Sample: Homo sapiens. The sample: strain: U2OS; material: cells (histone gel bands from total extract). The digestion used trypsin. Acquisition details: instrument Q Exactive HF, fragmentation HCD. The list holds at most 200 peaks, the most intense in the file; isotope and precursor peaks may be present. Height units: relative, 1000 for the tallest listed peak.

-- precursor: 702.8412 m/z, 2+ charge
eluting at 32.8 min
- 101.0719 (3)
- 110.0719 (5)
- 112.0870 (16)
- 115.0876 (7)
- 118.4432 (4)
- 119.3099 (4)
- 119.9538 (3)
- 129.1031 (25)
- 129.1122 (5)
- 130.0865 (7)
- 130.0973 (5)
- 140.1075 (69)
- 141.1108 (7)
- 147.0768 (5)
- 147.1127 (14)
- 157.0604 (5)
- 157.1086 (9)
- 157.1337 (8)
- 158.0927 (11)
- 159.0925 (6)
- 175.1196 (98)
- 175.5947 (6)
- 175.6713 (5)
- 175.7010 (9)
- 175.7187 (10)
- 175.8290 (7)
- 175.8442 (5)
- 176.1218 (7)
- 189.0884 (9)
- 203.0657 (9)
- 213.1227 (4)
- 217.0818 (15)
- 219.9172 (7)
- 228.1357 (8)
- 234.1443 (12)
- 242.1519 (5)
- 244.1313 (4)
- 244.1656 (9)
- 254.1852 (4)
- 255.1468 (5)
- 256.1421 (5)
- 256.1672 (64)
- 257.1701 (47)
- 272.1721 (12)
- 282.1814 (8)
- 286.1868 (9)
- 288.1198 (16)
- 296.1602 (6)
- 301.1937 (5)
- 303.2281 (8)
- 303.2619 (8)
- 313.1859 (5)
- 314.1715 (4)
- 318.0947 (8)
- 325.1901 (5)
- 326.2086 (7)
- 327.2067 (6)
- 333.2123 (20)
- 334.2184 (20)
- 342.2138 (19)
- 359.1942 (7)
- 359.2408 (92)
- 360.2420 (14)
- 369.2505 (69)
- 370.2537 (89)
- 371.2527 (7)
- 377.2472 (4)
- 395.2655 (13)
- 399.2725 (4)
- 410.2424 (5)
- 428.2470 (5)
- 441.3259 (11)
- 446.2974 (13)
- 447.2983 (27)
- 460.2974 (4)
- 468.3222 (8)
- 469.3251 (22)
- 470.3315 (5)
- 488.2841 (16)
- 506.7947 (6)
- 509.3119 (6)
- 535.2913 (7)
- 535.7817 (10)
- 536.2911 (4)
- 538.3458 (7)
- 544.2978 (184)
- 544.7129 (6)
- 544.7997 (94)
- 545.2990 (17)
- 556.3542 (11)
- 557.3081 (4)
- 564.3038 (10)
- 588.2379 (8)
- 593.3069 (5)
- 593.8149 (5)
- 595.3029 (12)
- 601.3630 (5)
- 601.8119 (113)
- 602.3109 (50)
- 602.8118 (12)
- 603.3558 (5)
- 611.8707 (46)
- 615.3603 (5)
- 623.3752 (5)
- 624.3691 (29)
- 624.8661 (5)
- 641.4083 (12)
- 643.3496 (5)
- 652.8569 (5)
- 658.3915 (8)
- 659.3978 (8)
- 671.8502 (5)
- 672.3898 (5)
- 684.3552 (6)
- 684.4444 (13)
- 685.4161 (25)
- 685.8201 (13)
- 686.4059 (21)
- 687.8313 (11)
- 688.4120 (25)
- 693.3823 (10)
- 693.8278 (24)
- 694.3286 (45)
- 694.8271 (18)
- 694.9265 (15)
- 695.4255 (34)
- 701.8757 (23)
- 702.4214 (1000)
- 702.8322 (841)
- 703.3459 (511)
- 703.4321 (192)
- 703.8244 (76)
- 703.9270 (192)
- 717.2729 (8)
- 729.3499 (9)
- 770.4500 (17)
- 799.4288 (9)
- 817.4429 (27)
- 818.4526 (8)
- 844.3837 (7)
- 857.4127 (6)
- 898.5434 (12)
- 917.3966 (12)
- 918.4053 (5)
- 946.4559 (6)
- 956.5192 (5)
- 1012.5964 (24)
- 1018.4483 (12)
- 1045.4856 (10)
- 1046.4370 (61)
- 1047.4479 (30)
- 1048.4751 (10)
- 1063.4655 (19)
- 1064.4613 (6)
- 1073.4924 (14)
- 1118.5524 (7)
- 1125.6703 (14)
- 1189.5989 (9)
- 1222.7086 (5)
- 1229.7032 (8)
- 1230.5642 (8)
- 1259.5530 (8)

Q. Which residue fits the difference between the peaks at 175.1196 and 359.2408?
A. The gap equals 184.1212 and corresponds to lysine (K) with propionylation, which has a residue mass of 184.1212.

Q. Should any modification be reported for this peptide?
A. Yes. To report: propionylation on K10.

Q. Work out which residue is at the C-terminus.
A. R, that is, arginine.

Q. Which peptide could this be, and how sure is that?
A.
- SDDNRESLEK(prop)R - fairly high

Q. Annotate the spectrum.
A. imm. R-NH3 = 112.09, imm. R = 129.11, y1-H2O = 157.11, y1-NH3 = 158.09, y1 = 175.12, b2 = 203.07, b3 = 318.09, y2-NH3 = 342.21, y2 = 359.24, y2 isotope = 360.24, y3 = 488.28, y8-H2O++ = 535.29, y8-NH3++ = 535.78, y8++ = 544.30, y8++ isotope = 544.80, y8++ 2nd isotope = 545.30, b5 = 588.24, y4 = 601.36, y9++ = 601.81, y9++ isotope = 602.31, y9++ 2nd isotope = 602.81, precursor-NH3++ = 694.33, precursor-NH3++ isotope = 694.83, y6-H2O = 799.43, y6 = 817.44, y6 isotope = 818.45, b8 = 917.40, b8 isotope = 918.41, y7-NH3 = 956.52, a9 = 1018.45, b9 = 1046.44, b9 isotope = 1047.45, b10 = 1230.56

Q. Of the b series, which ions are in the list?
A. b2, b3, b5, b8, b9 and b10.